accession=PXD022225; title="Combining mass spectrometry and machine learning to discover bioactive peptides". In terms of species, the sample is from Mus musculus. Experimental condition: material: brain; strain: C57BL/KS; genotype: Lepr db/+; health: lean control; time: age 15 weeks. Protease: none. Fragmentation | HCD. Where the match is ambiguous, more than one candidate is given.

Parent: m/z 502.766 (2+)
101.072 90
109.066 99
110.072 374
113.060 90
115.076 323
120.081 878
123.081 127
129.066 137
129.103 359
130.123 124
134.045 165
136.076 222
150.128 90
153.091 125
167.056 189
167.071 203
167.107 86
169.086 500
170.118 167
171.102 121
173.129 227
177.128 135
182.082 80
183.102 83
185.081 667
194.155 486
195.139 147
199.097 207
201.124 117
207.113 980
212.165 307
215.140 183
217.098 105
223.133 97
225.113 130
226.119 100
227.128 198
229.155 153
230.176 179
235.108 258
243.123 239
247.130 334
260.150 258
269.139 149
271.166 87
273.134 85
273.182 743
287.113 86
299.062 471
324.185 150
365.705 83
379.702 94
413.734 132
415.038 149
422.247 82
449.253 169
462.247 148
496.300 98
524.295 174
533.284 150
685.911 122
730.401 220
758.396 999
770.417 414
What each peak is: y1 +D = 134.045, y2 +L = 247.130, y7 = 770.417, b2 +SF = 235.108, b4 +AR = 462.247, b5 +A = 533.284, b7 +PQ = 758.396, b7 2+ = 379.702, b2-H2O = 217.098, a2 = 207.113, a7 = 730.401, imm Q = 101.072, imm F = 120.081
Candidate: SFARAPQLD [0.99]
Mods: none; Elemental formula: C44H69N13O14; Bonds covered: 5 of 8; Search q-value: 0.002